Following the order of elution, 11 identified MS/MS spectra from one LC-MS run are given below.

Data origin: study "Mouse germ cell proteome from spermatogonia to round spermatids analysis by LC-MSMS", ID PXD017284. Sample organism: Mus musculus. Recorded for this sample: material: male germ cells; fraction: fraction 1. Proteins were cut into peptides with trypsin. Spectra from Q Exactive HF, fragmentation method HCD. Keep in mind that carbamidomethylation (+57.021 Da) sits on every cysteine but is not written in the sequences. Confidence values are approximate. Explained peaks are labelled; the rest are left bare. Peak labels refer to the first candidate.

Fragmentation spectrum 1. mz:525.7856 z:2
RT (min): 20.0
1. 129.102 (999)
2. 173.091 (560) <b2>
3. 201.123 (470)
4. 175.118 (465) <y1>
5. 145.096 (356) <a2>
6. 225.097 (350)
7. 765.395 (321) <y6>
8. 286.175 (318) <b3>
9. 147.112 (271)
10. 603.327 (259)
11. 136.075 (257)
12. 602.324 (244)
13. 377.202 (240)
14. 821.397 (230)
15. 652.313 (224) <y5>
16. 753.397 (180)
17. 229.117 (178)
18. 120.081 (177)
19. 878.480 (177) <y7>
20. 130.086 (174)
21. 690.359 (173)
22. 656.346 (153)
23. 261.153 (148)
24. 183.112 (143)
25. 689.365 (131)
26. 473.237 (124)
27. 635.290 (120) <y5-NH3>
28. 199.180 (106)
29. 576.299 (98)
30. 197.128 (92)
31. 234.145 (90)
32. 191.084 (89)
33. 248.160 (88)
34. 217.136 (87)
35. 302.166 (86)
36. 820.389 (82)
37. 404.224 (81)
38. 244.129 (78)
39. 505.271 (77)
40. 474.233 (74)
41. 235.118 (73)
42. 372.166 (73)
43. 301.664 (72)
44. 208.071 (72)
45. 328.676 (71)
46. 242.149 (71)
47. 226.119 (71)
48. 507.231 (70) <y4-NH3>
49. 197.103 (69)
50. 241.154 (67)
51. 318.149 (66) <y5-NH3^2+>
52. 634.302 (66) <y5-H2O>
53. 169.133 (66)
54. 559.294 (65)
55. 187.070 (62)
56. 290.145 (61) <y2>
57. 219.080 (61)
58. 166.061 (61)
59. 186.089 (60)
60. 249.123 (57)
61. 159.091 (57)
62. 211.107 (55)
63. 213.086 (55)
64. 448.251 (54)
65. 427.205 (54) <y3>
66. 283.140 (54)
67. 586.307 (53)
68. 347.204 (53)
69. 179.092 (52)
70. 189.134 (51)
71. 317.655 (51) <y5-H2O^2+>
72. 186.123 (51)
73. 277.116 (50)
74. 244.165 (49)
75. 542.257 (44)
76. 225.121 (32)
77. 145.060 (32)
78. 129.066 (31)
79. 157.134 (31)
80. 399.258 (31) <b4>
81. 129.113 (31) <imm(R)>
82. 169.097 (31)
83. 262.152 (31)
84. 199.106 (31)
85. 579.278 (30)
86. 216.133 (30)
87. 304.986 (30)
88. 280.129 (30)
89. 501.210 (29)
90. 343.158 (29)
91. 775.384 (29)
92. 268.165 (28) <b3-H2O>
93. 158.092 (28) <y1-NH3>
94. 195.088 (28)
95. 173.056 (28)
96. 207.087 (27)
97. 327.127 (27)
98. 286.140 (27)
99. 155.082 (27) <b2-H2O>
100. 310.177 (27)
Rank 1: TALLQPHDR [0.99]
Modifications: none; Residues the ladder does not order: T1-A2, Q5-P6

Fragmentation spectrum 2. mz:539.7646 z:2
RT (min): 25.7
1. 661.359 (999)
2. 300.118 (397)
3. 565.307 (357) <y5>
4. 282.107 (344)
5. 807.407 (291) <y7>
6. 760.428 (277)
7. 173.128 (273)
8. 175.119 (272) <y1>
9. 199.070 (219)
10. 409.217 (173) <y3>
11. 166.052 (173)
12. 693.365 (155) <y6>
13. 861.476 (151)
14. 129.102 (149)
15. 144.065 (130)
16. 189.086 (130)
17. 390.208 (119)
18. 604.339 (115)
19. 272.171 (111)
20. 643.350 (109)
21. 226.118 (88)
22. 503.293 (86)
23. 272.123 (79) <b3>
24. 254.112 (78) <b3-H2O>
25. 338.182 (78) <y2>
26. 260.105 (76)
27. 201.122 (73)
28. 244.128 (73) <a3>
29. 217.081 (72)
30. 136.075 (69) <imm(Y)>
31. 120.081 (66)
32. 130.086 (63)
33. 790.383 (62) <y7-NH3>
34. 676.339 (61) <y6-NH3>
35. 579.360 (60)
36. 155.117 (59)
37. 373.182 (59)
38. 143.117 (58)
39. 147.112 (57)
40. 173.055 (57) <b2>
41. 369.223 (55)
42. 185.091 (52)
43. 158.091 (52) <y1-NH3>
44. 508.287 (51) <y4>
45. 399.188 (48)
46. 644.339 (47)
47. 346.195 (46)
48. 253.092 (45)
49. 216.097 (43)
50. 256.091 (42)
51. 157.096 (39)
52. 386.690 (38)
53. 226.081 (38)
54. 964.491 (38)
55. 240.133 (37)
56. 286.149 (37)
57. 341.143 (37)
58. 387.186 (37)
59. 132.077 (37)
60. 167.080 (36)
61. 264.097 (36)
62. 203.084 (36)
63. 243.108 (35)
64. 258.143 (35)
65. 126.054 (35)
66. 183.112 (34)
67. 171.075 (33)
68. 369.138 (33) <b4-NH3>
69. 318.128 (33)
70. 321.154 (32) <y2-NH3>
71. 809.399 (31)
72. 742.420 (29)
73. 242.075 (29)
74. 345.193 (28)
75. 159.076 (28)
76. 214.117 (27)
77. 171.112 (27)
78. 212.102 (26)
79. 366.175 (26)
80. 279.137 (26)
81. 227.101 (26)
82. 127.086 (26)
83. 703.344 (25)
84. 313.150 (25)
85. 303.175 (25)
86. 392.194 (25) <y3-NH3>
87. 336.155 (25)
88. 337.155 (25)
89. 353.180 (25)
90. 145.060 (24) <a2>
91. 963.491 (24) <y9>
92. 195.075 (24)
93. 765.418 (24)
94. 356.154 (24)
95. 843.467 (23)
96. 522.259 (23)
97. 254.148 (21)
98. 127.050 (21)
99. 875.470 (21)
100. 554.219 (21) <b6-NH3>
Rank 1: N(deam)GVNQGVAYR [0.98]
Modifications: deamidation on N1; Residues the ladder does not order: none

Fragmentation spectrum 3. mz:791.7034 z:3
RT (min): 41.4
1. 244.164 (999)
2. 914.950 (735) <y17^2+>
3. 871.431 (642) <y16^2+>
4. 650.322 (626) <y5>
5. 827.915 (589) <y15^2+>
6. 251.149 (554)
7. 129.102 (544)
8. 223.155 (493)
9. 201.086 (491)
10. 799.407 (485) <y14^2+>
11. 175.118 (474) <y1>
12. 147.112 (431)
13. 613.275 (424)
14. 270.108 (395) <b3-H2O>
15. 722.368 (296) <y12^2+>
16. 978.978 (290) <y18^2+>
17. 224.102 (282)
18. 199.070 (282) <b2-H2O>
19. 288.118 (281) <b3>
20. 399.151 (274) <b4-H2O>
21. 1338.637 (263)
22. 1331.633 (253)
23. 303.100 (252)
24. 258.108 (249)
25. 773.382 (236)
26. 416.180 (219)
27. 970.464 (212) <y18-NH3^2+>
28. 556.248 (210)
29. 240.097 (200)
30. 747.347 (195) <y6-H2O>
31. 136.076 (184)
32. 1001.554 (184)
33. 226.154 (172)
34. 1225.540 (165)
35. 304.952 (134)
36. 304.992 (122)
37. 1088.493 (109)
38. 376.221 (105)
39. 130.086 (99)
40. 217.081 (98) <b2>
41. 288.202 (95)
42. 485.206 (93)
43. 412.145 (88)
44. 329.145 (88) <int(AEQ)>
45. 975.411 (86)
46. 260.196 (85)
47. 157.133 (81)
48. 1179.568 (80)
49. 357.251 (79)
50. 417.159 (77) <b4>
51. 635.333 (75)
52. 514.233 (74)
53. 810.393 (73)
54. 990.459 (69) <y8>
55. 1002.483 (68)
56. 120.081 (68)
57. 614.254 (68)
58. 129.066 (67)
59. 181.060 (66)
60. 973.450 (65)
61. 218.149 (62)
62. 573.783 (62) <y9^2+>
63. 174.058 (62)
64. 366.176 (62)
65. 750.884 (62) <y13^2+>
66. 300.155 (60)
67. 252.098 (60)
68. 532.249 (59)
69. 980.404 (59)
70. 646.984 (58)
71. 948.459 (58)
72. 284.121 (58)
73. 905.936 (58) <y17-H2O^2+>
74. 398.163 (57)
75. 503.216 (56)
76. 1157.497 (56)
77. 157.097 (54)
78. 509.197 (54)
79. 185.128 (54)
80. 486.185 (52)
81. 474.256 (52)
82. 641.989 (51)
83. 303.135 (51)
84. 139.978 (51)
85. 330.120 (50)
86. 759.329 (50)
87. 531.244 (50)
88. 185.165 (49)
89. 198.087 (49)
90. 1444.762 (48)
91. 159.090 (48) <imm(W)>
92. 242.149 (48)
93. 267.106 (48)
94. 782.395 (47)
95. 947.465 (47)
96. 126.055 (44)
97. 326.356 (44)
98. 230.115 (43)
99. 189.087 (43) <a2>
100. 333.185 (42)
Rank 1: ESAEQSSGPGPSLRPQN(deam)STTWR [0.95]
Modifications: deamidation on N17; Residues the ladder does not order: E1-S2, P11-L13, P15-N17, S18-W21

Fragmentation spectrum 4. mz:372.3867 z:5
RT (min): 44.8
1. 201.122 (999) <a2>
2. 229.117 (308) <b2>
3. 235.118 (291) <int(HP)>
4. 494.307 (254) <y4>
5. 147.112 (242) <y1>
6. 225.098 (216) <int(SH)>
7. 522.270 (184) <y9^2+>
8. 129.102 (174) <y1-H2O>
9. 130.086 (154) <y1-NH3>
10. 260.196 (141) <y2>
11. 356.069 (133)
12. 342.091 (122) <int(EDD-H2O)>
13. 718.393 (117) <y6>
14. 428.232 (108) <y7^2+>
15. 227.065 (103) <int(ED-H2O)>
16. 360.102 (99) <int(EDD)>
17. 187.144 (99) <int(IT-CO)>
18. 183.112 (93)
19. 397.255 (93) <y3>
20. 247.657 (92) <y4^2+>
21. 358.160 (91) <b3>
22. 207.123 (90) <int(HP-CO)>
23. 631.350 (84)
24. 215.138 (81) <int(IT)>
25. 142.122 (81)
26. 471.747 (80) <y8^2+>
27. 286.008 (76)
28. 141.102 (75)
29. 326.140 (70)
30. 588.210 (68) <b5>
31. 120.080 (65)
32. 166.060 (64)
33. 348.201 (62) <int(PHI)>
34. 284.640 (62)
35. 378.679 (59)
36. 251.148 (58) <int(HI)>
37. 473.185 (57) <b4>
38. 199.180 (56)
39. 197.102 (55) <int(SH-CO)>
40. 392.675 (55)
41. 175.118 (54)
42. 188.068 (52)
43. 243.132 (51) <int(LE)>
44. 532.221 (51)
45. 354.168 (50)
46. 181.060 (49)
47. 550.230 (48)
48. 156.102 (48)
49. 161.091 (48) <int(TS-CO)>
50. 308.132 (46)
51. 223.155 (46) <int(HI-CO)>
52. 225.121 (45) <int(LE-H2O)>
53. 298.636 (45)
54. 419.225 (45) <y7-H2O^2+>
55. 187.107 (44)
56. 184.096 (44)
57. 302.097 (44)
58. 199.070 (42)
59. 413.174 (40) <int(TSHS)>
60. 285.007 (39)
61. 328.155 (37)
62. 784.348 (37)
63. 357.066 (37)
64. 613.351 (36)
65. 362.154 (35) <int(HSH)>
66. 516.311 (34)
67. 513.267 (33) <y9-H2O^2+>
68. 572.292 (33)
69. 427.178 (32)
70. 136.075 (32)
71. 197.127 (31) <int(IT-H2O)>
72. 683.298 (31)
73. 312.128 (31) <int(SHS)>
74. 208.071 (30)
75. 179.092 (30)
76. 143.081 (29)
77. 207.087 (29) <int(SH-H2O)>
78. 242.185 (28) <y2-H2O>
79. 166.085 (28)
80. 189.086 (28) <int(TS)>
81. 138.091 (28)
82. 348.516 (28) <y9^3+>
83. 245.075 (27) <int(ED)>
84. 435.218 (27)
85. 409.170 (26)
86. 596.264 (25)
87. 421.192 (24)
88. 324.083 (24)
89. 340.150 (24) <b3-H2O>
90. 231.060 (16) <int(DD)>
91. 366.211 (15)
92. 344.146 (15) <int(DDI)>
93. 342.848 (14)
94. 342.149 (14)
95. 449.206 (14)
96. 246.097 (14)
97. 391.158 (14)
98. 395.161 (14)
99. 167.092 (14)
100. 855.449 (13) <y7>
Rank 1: DLEDDIITSHSHPHIK selected as M+1 [0.99]
Modifications: none; Residues the ladder does not order: D1-L2, S11-H12

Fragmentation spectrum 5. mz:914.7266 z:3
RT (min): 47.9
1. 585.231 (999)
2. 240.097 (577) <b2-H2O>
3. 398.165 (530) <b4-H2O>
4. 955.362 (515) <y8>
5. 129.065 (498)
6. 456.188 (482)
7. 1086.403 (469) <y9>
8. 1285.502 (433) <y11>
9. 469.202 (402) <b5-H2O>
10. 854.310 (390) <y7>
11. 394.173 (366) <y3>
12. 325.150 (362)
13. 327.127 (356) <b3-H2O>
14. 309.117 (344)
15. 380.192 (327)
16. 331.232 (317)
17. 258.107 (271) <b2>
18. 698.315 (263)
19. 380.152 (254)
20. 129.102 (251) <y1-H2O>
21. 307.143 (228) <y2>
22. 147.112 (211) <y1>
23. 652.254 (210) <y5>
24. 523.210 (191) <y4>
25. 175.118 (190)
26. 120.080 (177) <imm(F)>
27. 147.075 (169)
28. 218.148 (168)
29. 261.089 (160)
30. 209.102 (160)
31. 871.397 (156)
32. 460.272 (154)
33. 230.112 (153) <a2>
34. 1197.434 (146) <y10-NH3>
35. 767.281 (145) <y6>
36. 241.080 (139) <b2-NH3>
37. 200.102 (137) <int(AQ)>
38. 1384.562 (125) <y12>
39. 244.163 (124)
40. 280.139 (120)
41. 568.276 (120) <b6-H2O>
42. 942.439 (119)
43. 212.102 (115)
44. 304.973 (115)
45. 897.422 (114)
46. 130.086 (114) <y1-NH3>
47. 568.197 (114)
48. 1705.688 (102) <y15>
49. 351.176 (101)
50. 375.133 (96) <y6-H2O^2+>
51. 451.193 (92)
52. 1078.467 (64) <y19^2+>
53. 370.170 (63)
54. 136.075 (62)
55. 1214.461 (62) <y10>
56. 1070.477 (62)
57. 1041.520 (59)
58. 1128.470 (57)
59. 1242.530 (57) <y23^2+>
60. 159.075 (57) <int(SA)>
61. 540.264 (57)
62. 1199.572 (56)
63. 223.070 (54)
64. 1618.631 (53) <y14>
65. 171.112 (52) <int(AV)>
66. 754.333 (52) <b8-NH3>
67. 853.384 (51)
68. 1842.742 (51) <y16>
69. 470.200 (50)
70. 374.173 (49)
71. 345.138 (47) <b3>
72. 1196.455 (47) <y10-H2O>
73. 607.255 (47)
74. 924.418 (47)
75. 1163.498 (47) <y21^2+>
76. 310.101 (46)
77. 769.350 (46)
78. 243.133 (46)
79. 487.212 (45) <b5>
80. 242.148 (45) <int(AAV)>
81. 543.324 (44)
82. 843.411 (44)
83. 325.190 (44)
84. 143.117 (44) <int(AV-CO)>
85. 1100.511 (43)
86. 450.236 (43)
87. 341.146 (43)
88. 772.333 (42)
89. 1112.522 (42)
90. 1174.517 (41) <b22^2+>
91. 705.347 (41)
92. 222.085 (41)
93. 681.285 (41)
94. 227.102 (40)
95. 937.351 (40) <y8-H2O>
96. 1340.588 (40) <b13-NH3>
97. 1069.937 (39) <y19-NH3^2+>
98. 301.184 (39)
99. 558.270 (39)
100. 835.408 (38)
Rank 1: EQSAAVANQHSSFVAQMTSDEESCK selected as M+1 [0.98]
Modifications: only the fixed ones; Residues the ladder does not order: E1-Q2, A7-Q9, S12-F13

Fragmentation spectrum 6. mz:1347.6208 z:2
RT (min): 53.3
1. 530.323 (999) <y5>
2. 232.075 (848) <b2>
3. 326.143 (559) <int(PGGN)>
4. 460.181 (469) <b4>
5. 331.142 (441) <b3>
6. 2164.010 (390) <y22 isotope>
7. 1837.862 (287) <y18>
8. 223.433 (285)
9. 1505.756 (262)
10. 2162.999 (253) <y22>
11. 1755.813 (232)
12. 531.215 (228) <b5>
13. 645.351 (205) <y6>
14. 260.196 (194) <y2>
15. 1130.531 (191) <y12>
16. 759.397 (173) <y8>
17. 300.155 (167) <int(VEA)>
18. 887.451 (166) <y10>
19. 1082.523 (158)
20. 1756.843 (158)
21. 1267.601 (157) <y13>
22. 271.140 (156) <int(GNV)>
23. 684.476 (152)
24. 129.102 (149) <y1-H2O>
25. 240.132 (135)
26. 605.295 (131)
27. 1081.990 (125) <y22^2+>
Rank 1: ACVEAPGGNPICSLHDQGAGGN(deam)GNVLK selected as M+1 [0.85]
Modifications: deamidation on N22; Residues the ladder does not order: A1-C2, P6-N9, P10-L14, D16-Q17, G18-A19, G23-V25, L26-K27

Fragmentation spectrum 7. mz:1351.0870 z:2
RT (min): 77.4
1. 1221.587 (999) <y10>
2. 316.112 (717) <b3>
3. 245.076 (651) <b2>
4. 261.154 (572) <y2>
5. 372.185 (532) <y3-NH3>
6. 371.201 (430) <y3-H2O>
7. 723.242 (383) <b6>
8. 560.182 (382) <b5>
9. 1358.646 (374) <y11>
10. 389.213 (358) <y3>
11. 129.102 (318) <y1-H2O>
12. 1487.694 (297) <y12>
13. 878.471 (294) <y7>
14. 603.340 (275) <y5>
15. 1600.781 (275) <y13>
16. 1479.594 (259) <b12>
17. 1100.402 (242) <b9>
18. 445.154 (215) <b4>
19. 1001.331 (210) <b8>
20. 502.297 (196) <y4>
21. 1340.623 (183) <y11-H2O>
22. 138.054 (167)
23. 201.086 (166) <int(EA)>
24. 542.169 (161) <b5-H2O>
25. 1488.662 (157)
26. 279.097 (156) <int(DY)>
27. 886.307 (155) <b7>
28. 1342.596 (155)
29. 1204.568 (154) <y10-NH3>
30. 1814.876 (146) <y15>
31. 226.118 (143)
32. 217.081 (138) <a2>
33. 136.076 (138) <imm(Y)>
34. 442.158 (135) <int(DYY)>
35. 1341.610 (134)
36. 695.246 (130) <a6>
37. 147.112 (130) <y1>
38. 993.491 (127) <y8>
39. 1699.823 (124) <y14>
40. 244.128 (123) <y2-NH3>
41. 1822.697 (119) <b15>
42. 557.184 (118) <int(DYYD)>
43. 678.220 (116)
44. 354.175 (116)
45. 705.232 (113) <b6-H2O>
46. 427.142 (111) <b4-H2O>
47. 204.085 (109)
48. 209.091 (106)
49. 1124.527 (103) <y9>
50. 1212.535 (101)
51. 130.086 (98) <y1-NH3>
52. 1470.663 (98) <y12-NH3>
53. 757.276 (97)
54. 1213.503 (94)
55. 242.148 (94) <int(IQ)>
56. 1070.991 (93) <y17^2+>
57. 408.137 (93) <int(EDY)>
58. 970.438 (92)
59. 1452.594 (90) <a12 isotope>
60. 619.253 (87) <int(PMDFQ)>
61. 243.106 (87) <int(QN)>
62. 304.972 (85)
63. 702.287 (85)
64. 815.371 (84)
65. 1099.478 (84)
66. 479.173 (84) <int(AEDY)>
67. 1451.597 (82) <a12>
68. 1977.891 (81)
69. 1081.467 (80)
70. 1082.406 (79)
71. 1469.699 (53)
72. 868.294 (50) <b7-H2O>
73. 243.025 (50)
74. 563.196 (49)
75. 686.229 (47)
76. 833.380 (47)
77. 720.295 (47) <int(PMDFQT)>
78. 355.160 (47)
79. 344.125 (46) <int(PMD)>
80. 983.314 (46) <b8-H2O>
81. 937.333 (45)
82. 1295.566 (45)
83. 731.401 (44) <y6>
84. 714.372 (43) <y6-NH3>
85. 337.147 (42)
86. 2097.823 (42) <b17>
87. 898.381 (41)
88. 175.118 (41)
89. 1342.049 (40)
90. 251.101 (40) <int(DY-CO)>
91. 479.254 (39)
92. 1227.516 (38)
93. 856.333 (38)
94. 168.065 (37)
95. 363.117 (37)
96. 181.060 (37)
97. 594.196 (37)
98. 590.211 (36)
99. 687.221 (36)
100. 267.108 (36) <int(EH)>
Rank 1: DEAEDYYDVIEHPMDFQTIQNK selected as M+1 [0.99]
Modifications: none; Residues the ladder does not order: D1-E2

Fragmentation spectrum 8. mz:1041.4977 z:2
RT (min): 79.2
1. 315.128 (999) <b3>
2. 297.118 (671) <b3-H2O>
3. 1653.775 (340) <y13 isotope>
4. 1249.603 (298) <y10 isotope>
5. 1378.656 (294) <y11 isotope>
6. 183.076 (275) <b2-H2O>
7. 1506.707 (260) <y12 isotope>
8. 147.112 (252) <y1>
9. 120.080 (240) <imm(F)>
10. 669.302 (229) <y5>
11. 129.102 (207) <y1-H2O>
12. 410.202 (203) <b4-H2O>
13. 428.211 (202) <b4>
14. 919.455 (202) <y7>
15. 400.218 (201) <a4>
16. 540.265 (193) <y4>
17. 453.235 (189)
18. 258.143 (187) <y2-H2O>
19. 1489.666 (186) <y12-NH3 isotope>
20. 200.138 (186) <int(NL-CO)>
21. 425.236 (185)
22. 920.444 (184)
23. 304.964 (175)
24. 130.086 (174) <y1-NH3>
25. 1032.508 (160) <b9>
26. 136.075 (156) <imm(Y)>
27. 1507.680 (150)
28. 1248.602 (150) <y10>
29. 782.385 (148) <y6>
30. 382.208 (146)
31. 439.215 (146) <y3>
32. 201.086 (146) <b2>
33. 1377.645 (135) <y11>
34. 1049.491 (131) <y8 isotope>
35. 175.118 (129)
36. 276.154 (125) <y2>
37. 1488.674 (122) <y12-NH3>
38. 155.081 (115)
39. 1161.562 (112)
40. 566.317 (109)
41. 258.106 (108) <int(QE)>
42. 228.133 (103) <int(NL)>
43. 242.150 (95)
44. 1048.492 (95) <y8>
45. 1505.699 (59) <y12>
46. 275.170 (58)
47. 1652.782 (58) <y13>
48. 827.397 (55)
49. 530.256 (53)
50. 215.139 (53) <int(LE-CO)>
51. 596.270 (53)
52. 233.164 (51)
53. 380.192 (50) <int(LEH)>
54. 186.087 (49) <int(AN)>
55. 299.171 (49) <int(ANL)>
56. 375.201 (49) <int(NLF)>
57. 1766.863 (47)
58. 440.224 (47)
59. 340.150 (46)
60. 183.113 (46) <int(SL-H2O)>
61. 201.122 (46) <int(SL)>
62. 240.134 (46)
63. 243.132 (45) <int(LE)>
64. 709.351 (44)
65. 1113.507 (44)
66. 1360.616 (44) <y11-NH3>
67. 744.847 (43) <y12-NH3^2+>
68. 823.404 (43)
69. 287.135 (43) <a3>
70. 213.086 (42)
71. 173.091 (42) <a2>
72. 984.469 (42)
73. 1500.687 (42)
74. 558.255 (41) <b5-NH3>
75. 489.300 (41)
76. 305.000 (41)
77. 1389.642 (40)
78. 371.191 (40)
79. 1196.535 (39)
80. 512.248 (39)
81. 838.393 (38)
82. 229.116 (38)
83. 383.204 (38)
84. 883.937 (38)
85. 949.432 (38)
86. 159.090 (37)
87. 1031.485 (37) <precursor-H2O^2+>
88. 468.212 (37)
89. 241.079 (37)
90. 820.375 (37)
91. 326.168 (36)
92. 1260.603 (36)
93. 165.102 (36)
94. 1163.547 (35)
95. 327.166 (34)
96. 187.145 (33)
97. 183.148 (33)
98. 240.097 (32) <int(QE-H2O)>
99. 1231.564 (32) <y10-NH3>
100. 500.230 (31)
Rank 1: EANLFQESLEHIETYEK selected as M+2 [0.99]
Modifications: none; Residues the ladder does not order: E1-A2, S8-L9

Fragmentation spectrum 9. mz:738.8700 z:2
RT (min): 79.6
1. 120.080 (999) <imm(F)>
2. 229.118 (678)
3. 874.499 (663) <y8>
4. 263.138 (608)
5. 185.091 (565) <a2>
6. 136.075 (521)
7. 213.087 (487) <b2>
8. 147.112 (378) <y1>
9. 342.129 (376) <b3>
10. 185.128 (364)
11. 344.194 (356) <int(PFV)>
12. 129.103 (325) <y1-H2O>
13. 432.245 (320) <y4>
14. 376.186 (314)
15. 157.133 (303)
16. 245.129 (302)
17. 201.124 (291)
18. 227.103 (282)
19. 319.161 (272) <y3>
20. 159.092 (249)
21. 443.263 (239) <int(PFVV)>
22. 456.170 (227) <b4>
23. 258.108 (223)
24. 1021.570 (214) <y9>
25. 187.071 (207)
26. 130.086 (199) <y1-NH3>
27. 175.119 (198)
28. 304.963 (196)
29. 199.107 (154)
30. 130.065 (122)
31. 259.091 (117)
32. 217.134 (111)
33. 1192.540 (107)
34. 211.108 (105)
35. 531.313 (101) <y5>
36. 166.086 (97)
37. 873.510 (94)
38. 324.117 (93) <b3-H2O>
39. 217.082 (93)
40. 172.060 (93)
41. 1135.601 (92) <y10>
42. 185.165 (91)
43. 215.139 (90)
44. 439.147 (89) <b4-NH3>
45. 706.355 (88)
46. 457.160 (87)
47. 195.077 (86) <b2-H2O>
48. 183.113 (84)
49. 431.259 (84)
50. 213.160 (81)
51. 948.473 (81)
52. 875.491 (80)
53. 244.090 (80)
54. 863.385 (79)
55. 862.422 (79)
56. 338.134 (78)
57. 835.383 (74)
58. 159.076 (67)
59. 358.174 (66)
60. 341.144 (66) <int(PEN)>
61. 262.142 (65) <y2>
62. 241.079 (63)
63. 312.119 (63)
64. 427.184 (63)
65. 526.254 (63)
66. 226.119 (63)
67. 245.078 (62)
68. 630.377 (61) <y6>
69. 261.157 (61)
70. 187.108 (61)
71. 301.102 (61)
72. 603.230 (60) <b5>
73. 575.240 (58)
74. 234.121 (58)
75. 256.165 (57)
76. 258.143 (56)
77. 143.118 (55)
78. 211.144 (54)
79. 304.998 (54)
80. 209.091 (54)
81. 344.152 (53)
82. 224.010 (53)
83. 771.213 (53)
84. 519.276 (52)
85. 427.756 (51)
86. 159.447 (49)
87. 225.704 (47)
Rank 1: DPENFPFVVLGN(deam)K [0.98]
Modifications: deamidation on N12; Residues the ladder does not order: D1-P2, P6-F7

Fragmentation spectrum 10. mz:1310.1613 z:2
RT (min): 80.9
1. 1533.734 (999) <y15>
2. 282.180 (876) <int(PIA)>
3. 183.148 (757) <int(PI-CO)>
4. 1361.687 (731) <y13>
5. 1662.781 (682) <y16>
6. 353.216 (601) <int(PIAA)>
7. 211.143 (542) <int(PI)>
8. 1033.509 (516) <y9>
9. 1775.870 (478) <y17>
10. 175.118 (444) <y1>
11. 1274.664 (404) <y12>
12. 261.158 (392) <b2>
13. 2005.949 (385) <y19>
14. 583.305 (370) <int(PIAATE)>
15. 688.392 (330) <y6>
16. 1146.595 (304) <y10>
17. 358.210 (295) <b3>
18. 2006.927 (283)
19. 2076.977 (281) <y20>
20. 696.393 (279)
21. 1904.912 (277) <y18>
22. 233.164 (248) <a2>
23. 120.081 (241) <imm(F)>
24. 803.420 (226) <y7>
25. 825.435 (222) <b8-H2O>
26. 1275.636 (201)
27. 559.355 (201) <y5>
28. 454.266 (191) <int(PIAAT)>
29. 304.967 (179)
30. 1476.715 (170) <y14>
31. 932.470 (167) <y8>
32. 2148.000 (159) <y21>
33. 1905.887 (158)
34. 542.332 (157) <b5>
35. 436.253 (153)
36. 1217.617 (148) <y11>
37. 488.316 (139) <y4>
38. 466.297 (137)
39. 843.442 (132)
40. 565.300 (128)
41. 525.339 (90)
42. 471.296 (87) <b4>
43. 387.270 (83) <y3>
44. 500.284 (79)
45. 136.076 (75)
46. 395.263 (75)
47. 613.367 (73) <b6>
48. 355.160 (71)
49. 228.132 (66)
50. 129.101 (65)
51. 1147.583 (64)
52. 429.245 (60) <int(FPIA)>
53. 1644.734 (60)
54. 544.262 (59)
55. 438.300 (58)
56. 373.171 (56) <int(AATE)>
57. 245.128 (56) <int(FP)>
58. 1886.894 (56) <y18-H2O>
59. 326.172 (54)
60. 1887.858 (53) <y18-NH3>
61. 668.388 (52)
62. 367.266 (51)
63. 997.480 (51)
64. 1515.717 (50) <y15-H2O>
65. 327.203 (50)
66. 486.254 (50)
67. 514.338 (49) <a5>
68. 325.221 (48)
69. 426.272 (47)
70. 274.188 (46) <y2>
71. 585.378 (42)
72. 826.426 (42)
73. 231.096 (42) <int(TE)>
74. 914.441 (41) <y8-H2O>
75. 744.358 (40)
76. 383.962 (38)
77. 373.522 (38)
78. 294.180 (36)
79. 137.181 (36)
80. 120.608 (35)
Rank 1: LFPIAATELEGDSGAITEDEATLVR selected as M+1 [0.99]
Modifications: none; Residues the ladder does not order: L1-F2

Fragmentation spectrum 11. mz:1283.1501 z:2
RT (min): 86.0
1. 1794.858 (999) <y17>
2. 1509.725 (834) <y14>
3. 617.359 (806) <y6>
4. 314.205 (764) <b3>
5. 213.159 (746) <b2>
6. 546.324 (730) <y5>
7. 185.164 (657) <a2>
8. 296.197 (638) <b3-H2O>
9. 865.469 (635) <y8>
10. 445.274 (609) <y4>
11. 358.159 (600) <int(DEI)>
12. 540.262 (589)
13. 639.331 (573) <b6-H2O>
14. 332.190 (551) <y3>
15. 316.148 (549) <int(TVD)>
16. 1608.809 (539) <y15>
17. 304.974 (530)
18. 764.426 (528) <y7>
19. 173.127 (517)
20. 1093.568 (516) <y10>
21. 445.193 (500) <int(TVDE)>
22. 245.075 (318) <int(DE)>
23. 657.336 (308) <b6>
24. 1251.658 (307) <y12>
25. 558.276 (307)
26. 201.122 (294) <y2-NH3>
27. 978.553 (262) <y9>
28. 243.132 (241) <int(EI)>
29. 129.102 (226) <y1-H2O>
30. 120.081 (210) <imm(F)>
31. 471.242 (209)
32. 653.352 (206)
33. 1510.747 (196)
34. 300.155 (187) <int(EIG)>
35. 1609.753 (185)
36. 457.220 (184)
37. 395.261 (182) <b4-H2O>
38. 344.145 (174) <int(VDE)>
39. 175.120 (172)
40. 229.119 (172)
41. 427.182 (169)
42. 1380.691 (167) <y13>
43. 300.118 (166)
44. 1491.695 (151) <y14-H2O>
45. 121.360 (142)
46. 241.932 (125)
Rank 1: LVTVDEIGEVEESADITFATLNAK selected as M+1 [0.99]
Modifications: none; Residues the ladder does not order: L1-V2, V4-E6, G8-E9, S13-A14, N22-K24